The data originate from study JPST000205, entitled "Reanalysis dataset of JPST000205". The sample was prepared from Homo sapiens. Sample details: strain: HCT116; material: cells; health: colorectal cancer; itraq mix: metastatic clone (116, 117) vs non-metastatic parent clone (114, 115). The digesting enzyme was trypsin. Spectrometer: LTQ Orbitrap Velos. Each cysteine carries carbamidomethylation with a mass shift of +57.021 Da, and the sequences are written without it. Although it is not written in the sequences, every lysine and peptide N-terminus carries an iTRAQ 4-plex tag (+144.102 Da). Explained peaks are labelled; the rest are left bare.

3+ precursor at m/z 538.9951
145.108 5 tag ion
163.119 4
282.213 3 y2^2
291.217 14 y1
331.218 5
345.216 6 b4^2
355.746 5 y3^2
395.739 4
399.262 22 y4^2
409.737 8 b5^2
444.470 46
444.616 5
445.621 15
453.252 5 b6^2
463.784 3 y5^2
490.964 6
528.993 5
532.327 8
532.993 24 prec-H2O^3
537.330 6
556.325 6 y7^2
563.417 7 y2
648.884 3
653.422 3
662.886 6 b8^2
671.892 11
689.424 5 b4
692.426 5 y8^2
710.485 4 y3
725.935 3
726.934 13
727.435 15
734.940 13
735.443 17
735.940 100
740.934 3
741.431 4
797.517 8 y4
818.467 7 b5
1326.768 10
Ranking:
#1 SKGQESFKK 0.99
Mass error: +2.9 ppm
Bond coverage: 7 of 8
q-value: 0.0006
Species: Homo sapiens
Measured neutral mass: 1613.963 Da
Residues the ladder does not order: G3-Q4